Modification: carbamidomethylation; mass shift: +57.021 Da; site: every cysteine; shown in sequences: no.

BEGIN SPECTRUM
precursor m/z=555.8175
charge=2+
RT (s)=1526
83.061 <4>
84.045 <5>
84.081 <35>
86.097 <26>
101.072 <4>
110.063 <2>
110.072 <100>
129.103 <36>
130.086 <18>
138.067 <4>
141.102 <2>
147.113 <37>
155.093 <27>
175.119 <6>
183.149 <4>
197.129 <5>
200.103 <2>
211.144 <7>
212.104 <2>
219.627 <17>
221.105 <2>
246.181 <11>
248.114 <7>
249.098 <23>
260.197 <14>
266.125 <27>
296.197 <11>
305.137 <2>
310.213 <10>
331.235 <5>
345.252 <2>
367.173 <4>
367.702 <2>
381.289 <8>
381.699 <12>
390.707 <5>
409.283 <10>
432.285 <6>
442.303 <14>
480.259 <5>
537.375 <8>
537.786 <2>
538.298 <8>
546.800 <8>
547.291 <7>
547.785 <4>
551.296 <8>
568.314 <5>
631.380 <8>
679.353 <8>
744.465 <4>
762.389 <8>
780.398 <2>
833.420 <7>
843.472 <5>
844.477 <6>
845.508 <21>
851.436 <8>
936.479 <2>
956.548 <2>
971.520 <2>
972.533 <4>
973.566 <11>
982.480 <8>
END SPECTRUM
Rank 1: HQTIAQTAIK
Confidence: high, 99%
Other possibilities: n/a
Modifications: none; Molecular formula: C48H83N15O15; Precursor error: +1.0 ppm; Backbone bonds with an ion: 9 of 9; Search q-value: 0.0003; Species: Drosophila melanogaster; Measured neutral mass: 1109.620 Da
Interpreted peaks:
imm H 110.072
y1 147.113
y1-H2O 129.103
imm K-NH3 84.081
b2 266.125
imm L/I 86.097
b2-NH3 249.098
y8 845.508
y1-NH3 130.086
y2 260.197
b7-H2O++ 381.699
y9 973.566
b8 851.436
y6 631.380
b7-H2O 762.389
b6 679.353
b5 551.296
b2-H2O 248.114
b8-H2O 833.420
y4 432.285
y3 331.235
b7++ 390.707
b4 480.259
imm Q-NH3 84.045
imm Q 101.072
y7 744.465
b3 367.173
b7 780.398
int AQ 200.103
y9-NH3 956.548

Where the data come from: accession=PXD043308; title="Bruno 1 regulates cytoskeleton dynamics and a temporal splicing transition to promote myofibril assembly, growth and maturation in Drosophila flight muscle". Origin (species): Drosophila melanogaster. The sample: material: flight muscle. Peptides were produced with trypsin as the protease. Spectra from Q Exactive HF, fragmentation method HCD.